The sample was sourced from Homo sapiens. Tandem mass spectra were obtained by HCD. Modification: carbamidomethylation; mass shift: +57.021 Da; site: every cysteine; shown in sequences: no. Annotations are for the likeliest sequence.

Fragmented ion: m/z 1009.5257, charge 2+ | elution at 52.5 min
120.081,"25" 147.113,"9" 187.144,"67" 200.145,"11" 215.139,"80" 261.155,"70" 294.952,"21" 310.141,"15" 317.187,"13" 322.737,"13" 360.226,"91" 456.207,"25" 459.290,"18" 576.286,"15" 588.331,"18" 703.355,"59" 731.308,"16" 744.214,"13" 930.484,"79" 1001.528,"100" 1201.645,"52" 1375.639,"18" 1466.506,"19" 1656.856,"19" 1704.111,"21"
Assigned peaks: {"y1": 147.113, "y2": 261.155, "y3": 360.226, "y4": 459.290, "y5": 588.331, "y6": 703.355, "y8": 930.484, "y9": 1001.528, "y11": 1201.645, "y15": 1656.856, "b2": 215.139, "a2": 187.144, "int(PTEQ)": 456.207, "imm. F": 120.081}
Match: TLFPTEQSLANIDEVVNK
Conf.: 0.99
Modifications: none | Calculated monoisotopic mass: 2017.0368 Da | Cleavages seen: 11 of 17 | Neutral mass: 2017.037 Da